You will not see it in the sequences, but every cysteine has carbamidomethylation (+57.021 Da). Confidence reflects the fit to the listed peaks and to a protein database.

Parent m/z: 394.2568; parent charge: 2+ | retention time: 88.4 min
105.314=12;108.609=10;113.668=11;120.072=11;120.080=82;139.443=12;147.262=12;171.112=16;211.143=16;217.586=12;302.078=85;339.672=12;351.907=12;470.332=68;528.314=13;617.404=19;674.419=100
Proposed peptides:
#1 LGFPLIK: 0.80
#2 LGFPLLK: 0.20
Precursor neutral mass: 786.499 Da
Matched peaks (first sequence): 470.332 is y4, 617.404 is y5, 674.419 is y6, 171.112 is b2, 528.314 is b5, 211.143 is internal-PL, 120.080 is imm(F)

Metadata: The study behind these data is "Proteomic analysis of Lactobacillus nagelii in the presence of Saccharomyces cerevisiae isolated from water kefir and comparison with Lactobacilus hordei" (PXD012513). Recorded for this sample: organism: Liquorilactobacillus hordei; strain: TMW 1.1822; material: whole culture cells; treatment: none (single culture); time: 10 hour; medium: water kefir medium. Enzyme used for proteolysis: trypsin. The fragmentation method was HCD, and the measurements were made on Q Exactive HF.